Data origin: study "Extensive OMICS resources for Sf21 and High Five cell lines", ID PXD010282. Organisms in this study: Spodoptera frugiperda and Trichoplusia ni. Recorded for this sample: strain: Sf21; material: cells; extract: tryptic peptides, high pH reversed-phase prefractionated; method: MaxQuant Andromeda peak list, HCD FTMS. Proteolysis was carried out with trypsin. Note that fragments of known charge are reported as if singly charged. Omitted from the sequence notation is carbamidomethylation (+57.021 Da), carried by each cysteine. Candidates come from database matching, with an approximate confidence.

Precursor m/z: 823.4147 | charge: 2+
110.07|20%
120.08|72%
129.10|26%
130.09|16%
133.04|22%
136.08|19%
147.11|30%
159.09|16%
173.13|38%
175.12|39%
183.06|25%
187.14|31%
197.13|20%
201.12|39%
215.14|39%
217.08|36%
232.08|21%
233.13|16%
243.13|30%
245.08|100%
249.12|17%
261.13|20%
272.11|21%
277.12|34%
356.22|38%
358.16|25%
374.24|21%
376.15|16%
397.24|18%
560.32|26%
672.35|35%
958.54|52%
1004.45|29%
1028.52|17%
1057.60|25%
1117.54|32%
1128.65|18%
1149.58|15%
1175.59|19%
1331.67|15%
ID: DELCAVGLDLWQVK, probability 99%
PTMs: only the fixed ones; Calculated monoisotopic mass: 1644.8181 Da; Precursor mass error: -2.0 ppm; Share of listed intensity explained: 36%; Cleavages seen: 8 of 13; Protein match: Calreticulin (LOC118281274, A0A2H1WNA6); Neutral mass: 1644.815 Da; Order not fixed by the main ion series: D1-E2, G7-L10, Q12-V13
Peak assignments: 129.10 [y1-H2O] | 130.09 [y1-NH3] | 133.04 [imm(C(cam))] | 147.11 [y1] | 159.09 [imm(W)] | 217.08 [a2] | 245.08 [b2] | 358.16 [b3] | 374.24 [y3] | 560.32 [y4] | 958.54 [y8] | 1057.60 [y9] | 1128.65 [y10]